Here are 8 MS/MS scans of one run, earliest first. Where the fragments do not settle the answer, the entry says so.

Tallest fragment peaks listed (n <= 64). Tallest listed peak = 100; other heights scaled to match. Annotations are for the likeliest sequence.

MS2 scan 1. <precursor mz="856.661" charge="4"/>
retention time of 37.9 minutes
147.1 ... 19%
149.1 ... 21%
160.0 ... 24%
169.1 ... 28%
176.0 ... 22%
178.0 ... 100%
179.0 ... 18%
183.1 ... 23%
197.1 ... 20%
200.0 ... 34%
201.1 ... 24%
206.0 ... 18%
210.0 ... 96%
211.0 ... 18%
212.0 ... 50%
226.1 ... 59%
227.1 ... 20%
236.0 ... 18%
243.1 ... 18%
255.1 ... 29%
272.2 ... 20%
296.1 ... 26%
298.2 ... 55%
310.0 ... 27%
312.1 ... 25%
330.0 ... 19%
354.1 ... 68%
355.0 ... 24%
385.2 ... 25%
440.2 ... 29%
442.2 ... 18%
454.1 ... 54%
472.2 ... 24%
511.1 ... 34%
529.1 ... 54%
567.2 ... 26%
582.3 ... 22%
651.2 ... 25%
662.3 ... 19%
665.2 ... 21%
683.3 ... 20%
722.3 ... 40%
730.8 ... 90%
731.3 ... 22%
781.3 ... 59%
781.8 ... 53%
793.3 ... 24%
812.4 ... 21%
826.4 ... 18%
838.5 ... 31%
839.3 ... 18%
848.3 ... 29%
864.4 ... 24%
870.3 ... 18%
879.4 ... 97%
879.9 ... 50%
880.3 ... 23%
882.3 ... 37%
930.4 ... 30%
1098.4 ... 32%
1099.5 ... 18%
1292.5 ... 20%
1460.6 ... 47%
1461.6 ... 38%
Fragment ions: 879.4 -> y17++, 730.8 -> y14++, 781.3 -> y15++, 529.1 -> b5+, 1460.6 -> y14+, 1461.6 -> y14+ isotope, 882.3 -> b8+, 200.0 -> b2+, 511.1 -> b5-H2O+, 1098.4 -> y10+, 930.4 -> y18++, 440.2 -> b4-H2O+, 296.1 -> y5++, 312.1 -> b3-NH3+, 864.4 -> b8-H2O+, 183.1 -> b2-NH3+, 1292.5 -> y12+, 662.3 -> y6+, 147.1 -> y1+, 870.3 -> y17-H2O++, 1099.5 -> y10+ isotope
Suggested sequence: AQEEAPQQPEAAAAATTPVTPAGHGHLEANSNEK at M+1
Probability correct: 90%
PTMs: none

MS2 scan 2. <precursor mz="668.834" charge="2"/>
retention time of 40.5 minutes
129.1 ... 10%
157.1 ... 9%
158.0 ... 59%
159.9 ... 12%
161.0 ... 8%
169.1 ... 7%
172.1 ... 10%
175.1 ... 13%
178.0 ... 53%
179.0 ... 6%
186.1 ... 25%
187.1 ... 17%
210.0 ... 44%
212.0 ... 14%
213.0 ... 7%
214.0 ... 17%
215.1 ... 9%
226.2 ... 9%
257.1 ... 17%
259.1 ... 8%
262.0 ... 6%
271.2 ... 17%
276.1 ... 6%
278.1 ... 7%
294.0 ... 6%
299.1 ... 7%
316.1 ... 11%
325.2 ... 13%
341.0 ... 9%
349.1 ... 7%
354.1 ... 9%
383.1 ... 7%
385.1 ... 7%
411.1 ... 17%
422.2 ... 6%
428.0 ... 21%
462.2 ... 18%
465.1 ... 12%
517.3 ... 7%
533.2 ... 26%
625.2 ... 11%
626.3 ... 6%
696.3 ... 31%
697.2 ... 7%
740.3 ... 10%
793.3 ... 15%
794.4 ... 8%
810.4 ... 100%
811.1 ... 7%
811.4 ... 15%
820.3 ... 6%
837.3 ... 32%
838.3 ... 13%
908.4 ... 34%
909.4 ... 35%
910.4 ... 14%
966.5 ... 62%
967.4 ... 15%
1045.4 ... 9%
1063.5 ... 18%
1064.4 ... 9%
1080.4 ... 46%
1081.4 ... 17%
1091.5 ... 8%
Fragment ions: 810.4 -> y7+, 966.5 -> y9+, 158.0 -> b1+, 1080.4 -> y10+, 909.4 -> y8+, 696.3 -> y6+, 533.2 -> y5+, 428.0 -> b4+, 1063.5 -> y10-NH3+, 462.2 -> y4+, 411.1 -> b4-NH3+, 1081.4 -> y10+ isotope, 257.1 -> b2+, 793.3 -> y7-NH3+, 967.4 -> y9+ isotope, 910.4 -> y8+ isotope, 175.1 -> y1+, 1064.4 -> y10-NH3+ isotope, 157.1 -> y1-H2O+, 354.1 -> b3-NH3+, 259.1 -> y2-NH3+, 794.4 -> y7-NH3+ isotope, 697.2 -> y6+ isotope, 276.1 -> y2+
Suggested sequence: [+43.0058]-NVNGVNYASVTR
Probability correct: 80%

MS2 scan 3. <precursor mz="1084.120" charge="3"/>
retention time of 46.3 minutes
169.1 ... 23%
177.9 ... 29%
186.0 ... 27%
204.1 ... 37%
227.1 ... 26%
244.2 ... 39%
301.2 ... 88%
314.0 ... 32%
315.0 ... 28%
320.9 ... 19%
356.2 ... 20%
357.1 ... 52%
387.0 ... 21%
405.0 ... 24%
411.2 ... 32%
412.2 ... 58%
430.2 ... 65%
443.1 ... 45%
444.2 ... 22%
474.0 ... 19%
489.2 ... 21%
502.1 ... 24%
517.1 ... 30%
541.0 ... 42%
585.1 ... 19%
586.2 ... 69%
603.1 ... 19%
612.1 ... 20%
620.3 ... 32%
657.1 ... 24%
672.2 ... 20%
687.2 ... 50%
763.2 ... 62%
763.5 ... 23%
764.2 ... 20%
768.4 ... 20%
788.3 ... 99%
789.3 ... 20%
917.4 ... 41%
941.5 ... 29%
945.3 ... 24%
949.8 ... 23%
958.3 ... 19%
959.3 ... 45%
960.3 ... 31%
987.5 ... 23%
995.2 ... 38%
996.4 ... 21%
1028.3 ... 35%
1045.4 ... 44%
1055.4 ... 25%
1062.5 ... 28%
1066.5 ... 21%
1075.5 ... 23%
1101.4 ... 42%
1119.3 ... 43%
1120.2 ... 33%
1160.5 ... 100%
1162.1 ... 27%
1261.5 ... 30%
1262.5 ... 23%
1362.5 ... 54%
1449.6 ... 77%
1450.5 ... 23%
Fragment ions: 1160.5 -> y11+, 788.3 -> y8+, 301.2 -> y3+, 1449.6 -> y14+, 586.2 -> y6+, 430.2 -> y4+, 1362.5 -> y13+, 687.2 -> y7+, 1045.4 -> y10+, 1101.4 -> b9+, 917.4 -> y9+, 244.2 -> y2+, 995.2 -> b17++ or y19++, 1261.5 -> y12+, 227.1 -> y2-NH3+, 945.3 -> b16++, 1450.5 -> y14+ isotope, 1262.5 -> y12+ isotope, 1075.5 -> y20++, 1066.5 -> y20-H2O++, 789.3 -> y8+ isotope, 585.1 -> b5+
Suggested sequence: [+43.0058]-VPTDEC[+57.0215]C[+57.0215]PVC[+57.0215]PEGQESTTDQETTGVEGPK
Probability correct: 25%

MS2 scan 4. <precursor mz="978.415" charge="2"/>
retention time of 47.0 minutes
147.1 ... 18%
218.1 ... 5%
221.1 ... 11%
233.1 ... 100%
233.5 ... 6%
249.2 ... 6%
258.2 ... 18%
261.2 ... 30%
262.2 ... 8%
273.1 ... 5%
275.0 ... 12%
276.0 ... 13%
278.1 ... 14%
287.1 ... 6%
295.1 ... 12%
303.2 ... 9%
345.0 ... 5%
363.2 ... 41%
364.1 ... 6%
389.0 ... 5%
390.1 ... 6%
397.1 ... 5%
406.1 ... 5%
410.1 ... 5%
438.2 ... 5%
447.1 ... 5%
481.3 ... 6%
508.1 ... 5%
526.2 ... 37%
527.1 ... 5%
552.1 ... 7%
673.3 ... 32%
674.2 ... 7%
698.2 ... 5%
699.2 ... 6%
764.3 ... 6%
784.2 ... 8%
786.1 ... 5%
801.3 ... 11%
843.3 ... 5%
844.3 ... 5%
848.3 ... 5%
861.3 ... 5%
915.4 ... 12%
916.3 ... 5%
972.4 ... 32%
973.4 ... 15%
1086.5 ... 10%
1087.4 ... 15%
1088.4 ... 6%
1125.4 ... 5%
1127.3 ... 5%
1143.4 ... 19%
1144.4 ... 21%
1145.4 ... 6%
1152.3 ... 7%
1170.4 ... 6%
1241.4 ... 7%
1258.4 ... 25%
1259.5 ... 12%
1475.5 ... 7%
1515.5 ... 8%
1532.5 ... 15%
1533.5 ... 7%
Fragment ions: 233.1 -> a2+, 363.2 -> y3+, 526.2 -> y4+, 673.3 -> y5+, 972.4 -> y8+, 261.2 -> b2+, 1258.4 -> y11+, 1144.4 -> y10+, 258.2 -> y2-H2O+, 147.1 -> y1+, 1087.4 -> y9+, 1532.5 -> y14+, 973.4 -> y8+ isotope, 276.0 -> y2+, 1259.5 -> y11+ isotope, 915.4 -> y7+, 801.3 -> y6+, 784.2 -> a7+ or y6-NH3+, 1515.5 -> y14-NH3+, 1241.4 -> y11-NH3+, 1475.5 -> y13+, 674.2 -> y5+ isotope, 1533.5 -> y14+ isotope, 481.3 -> b4+, 1145.4 -> y10+ isotope, 1088.4 -> y9+ isotope, 364.1 -> y3+ isotope, 698.2 -> b6+, 508.1 -> y4-H2O+, 406.1 -> b3-H2O+, 848.3 -> y15++, 527.1 -> y4+ isotope, 345.0 -> y3-H2O+, 916.3 -> y7+ isotope
Suggested sequence: FIYGGC[+57.0215]NGN[+0.9840]GNQFYSEK
Probability correct: 50%
Competing matches: FIYGGC[+57.0215]N[+0.9840]GNGNQFYSEK [30%]; FIYGGC[+57.0215]NGNGN[+0.9840]QFYSEK [10%]
The peaks do not settle the modification site.

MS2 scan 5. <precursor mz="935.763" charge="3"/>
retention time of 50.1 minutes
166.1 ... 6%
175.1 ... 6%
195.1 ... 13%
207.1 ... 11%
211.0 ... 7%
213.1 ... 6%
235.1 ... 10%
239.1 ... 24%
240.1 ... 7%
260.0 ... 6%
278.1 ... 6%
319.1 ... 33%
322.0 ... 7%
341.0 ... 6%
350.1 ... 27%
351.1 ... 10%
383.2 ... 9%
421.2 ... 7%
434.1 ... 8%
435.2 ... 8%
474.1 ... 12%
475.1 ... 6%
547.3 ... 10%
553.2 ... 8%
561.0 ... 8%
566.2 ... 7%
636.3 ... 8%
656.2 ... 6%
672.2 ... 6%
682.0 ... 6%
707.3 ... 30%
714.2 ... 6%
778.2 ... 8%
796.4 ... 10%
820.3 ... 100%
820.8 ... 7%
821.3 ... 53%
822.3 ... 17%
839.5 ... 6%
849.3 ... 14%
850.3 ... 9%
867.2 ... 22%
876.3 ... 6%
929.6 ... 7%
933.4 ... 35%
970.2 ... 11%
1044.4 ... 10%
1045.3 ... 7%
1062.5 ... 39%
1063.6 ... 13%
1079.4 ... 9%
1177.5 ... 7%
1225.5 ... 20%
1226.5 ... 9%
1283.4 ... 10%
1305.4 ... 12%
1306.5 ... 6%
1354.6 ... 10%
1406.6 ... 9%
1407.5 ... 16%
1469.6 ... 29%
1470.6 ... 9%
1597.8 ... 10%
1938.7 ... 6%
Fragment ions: 820.3 -> y7+, 1062.5 -> y9+, 933.4 -> y8+, 319.1 -> y3+, 707.3 -> y6+, 1469.6 -> y12+, 239.1 -> b2+, 867.2 -> b8+, 1225.5 -> y10+, 849.3 -> b8-H2O+, 1063.6 -> y9+ isotope, 547.3 -> y5+, 1597.8 -> y13+, 1044.4 -> y9-H2O+, 796.4 -> b7+, 1354.6 -> y11+, 1283.4 -> y22++, 1079.4 -> b10+, 1470.6 -> y12+ isotope, 1226.5 -> y10+ isotope, 778.2 -> b7-H2O+, 553.2 -> b5+, 421.2 -> b4-H2O+, 211.0 -> a2+, 1045.3 -> y9-H2O+ isotope, 929.6 -> p-H2O+++, 322.0 -> b3-H2O+, 175.1 -> y1+
Suggested sequence: HTTVNENAPDQKDEYELLC[+57.0215]LDGSR at M+1
Probability correct: 75%
Competing matches: HTTVNENAPDQ[+0.9840]KDEYELLC[+57.0215]LDGSR [10%]
The 1 Da shift has two readings: isotope or deamidation.

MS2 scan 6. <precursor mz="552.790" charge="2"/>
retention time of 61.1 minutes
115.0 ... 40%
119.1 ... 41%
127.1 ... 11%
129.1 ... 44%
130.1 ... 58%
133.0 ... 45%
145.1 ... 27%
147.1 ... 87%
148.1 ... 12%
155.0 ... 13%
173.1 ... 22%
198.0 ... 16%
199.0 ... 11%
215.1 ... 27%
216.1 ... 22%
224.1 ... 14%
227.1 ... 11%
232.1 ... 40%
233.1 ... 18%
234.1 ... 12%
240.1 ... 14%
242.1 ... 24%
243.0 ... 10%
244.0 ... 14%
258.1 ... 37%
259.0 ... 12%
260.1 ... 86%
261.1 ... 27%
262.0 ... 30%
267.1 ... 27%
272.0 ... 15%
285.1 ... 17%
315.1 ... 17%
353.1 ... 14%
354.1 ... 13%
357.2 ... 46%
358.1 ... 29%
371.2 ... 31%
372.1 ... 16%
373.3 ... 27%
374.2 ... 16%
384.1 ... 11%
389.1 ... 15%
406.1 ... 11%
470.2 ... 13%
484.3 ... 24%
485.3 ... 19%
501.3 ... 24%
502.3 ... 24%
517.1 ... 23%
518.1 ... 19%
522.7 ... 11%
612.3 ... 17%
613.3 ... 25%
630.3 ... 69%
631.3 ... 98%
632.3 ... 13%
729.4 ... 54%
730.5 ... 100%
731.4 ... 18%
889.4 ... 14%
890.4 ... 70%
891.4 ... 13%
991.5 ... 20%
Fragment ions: 147.1 -> y1+, 260.1 -> y2+, 630.3 -> y5+, 130.1 -> y1-NH3+, 729.4 -> y6+, 129.1 -> y1-H2O+, 115.0 -> b1+, 373.3 -> y3+, 613.3 -> y5-NH3+, 501.3 -> y4+, 484.3 -> y4-NH3+, 216.1 -> b2+, 198.0 -> b2-H2O+, 889.4 -> y7+
Suggested sequence: [+43.0058]-ATC[+57.0215]VEQILK
Probability correct: 85%
PTMs: carbamylation on the N-terminus and carbamidomethylation on C3

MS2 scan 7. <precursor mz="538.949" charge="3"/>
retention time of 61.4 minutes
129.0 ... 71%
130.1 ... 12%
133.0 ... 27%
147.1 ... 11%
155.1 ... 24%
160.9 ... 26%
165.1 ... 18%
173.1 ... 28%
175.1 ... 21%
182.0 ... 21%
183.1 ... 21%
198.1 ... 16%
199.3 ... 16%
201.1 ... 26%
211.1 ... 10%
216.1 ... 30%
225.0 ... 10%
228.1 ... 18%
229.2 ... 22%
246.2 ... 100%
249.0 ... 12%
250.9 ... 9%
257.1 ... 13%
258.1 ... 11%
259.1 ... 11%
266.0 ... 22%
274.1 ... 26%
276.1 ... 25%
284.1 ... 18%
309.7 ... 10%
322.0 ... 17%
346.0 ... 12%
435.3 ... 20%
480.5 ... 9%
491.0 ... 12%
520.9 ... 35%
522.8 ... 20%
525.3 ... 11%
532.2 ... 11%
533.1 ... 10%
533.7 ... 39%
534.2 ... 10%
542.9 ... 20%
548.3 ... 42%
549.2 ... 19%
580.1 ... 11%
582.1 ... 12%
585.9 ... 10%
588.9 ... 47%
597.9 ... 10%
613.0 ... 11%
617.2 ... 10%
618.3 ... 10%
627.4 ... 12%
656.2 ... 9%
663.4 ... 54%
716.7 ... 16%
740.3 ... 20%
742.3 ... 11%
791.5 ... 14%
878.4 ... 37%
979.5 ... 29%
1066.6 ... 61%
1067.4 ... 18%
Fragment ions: 246.2 -> a2+, 1066.6 -> y9+, 663.4 -> y5+, 588.9 -> y10-H2O++, 548.3 -> y4+, 533.7 -> y9++, 878.4 -> y7+, 979.5 -> y8+, 133.0 -> a1+, 274.1 -> b2+, 175.1 -> y1+, 435.3 -> y3+, 322.0 -> y2+, 791.5 -> y6+, 532.2 -> b4-NH3+, 597.9 -> y10++
Suggested sequence: C[+57.0215]LFQSTSKDLLFR
Probability correct: 99%
PTMs: carbamidomethylation on C1

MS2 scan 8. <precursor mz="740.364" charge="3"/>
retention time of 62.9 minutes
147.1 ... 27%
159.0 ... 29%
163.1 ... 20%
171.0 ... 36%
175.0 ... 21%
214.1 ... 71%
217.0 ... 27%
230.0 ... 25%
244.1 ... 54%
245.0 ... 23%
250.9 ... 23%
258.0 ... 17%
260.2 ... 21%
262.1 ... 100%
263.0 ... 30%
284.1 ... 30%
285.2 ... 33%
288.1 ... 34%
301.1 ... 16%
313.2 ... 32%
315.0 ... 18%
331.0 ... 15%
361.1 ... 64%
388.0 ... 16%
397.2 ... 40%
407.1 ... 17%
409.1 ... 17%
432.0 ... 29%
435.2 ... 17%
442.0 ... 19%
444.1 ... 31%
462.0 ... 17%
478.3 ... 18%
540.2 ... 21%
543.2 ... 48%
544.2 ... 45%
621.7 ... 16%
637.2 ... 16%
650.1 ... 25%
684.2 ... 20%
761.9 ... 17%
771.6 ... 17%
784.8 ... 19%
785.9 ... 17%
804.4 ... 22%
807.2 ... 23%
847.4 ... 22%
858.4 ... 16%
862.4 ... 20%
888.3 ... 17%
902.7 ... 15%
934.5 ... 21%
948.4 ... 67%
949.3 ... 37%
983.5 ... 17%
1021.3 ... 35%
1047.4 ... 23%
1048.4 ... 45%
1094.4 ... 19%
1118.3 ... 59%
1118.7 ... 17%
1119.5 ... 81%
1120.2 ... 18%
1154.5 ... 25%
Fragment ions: 214.1 -> b2+, 285.2 -> a3+, 313.2 -> b3+, 159.0 -> immonium W, 147.1 -> y1+, 1154.5 -> y10+, 1047.4 -> b9-H2O+, 684.2 -> y6+, 258.0 -> y2-H2O+
Suggested sequence: [+43.0058]-VAVEWDQGHEVLESHLAEK
Probability correct: 40%

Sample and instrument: Enzymatic digestion was performed using trypsin. How were the ions fragmented? By HCD. The fragment scans are low resolution (about ±0.5 m/z).